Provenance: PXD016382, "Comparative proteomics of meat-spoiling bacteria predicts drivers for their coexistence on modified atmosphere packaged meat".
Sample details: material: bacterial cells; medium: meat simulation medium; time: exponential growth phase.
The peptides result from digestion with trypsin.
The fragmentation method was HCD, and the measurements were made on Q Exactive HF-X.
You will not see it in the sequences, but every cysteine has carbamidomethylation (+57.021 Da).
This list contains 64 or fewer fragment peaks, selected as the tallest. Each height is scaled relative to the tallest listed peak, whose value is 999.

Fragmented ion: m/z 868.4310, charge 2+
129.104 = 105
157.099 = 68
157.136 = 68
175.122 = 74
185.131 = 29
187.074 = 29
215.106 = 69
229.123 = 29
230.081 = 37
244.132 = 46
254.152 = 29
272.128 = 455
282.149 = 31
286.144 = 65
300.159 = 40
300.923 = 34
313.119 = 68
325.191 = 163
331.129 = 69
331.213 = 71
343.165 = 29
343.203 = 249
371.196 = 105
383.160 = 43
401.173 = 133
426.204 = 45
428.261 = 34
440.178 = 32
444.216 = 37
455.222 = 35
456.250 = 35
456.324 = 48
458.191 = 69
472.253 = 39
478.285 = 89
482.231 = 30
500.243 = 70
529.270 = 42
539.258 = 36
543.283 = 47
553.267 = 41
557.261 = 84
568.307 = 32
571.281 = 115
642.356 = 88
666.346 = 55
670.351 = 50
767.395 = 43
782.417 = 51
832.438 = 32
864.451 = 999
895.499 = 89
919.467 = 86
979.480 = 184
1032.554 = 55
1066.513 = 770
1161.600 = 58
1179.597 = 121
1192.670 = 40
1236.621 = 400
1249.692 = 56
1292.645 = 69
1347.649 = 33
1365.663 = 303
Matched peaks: 864.45 = y8 | 1066.51 = y10 | 272.13 = b3 | 1236.62 = y12 | 1365.66 = y13 | 343.20 = a4 | 979.48 = y9 | 401.17 = internal DGVE | 1179.60 = y11 | 129.10 = internal GV-CO | 371.20 = b4 | 478.29 = y4 | 642.36 = a7 | 557.26 = b6 | 175.12 = y1 | 331.21 = y3 | 500.24 = b5 | 215.11 = b2 | 157.10 = internal GV | 286.14 = internal GVE | 1161.60 = y11-H2O | 666.35 = y6 | 670.35 = b7 | 244.13 = a3 | 767.40 = y7 | 529.27 = a6 | 300.16 = internal EGI | 539.26 = b6-H2O | 1347.65 = y13-H2O | 282.15 = internal EGI-H2O | 482.23 = b5-H2O | 229.12 = internal VE | 187.07 = internal EG | 343.17 = internal GVEG
Suggested sequence: VDGVEGISDPTGMFGVR [confident, 99%]
PTMs: none; Precursor error: +13.1 ppm; Explained intensity: 76%; Backbone bonds with an ion: 13 of 16; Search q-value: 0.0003; From protein: Cell division protein FtsA (ftsA, A0A1D2LTL3); Protein positions: 135-151; Species: Brochothrix thermosphacta
Likely interfering peptide: DNTLMELSECSPIVK, 2+, precursor 868.42. Ions: 230.08 = b2 | 331.13 = b3 | 444.22 = b4 | 456.32 = y4 | 832.44 = y7 | 919.47 = y8 | 1032.55 = y9 | 1292.65 = y11